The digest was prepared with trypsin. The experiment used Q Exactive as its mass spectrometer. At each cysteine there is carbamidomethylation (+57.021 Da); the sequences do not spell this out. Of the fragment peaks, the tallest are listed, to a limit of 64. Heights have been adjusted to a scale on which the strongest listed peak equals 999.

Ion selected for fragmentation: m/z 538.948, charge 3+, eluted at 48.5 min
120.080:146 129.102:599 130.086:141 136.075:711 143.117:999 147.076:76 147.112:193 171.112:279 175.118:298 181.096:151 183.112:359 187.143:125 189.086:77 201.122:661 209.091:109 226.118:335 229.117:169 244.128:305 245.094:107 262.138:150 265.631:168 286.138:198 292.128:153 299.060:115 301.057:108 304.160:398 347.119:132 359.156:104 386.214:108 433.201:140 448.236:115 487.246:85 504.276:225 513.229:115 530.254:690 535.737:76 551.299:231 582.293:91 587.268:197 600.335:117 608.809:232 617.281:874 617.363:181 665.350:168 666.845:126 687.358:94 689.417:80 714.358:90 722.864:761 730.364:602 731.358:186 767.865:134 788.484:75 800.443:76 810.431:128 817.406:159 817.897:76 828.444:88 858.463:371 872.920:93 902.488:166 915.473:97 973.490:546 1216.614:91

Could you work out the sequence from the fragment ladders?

Taking the precursor at m/z 538.948 with its charge of 3+, we get a neutral mass of 1613.822 Da.

y ladder from the C-terminus, baseline water + proton = 19.018:
y1 175.118: +156.100 = R
y2 304.160: +129.042 = E
y3 433.201: +129.041 = E
y4 530.254: +97.053 = P
y5 617.281: +87.027 = S
y6 730.364: +113.083 = L/I
y7 858.463: +128.099 = K
y8 973.490: +115.027 = D
y10 1216.614: +243.124 = perhaps D + K, or R + S (order unknown)
Remainder from the last y ion to MH+: 398.22 = residues left unassigned

The b-ion series, read from the N-terminus, with a start of 1.007 (one proton):
b2 171.112: +170.105 = perhaps A + V, or G + L/I (order unknown)
b3 286.138: +115.026 = D

Between the cleavages of b 286.138 and y 1216.614, by the precursor mass: 113.08 = L/I

Partial sequence: <170.105>DL<243.124>DKLSPEER. Mass does not tell L from I, so L stands for either.

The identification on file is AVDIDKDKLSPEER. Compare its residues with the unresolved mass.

170.105 = AV (calculated 170.106)
243.124 = DK (calculated 243.122)
Peptide mass: 1613.826 Da (calculated).

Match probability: 0.99
Assigned peaks:
  143.117 a2
  171.112 b2
  175.118 y1
  183.112 internal LS-H2O
  201.122 internal LS
  229.117 internal DI
  244.128 internal DK
  265.631 y4++
  286.138 b3
  304.160 y2
  359.156 internal DKD
  433.201 y3
  487.246 y8++
  513.229 y4-NH3
  530.254 y4
  551.299 y9++
  608.809 y10++
  617.281 y5
  665.350 y11++
  714.358 y12-NH3++
  722.864 y12++
  730.364 y6
  858.463 y7
  973.490 y8
  1216.614 y10